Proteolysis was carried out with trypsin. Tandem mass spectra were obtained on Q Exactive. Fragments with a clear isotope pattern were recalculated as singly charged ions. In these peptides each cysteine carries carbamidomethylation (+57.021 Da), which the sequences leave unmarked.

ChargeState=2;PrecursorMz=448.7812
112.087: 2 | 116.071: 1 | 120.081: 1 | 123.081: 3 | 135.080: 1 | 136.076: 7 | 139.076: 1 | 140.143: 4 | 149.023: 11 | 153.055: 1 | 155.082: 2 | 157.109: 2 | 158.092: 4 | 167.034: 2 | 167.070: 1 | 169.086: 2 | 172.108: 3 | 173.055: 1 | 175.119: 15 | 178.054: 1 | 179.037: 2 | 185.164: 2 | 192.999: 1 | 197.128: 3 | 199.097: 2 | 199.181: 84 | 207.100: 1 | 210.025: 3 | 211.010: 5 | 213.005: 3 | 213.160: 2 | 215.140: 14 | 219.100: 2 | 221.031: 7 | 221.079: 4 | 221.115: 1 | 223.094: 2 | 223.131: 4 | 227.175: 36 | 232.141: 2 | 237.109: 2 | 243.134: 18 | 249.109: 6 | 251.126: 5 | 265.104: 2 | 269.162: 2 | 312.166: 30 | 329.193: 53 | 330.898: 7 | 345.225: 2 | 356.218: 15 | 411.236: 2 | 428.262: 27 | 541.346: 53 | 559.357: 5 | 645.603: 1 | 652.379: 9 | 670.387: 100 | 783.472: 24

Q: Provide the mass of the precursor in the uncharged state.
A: (m/z − 1.00728) × 2 = 895.548 Da.

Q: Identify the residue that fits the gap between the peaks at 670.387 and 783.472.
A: The separation is 113.085, consistent with leucine or isoleucine (L/I) at residue mass 113.084.

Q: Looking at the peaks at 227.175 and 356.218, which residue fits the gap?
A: The step is 129.043; glutamate (E) has residue mass 129.043 and matches it.

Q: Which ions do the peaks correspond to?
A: y1 +R = 175.119, y2 +G = 232.141, y3 +P = 329.193, y4 +V = 428.262, y5 +I = 541.346, y6 +E = 670.387, y7 +L = 783.472, b2 +IL = 227.175, b3 +E = 356.218, y1-H2O = 157.109, y1-NH3 = 158.092, y3-NH3 = 312.166, y4-NH3 = 411.236, y6-H2O = 652.379, a2 = 199.181, int. PG = 155.082, int. IV-CO = 185.164, int. VP = 197.128, int. IV = 213.160, int. LE-CO = 215.140, int. LE = 243.134, imm R-NH3 = 112.087

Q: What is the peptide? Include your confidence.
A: ILEIVPGR, 99%

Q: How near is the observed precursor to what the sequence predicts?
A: Using the theoretical m/z of 448.7818, one obtains an error of -1.4 ppm.

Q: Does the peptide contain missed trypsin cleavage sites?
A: Missed sites: 0.

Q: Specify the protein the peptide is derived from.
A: Transaldolase (tal, Q5N127, Synechococcus sp.), residues 89 to 96 (shared; other genes: 1).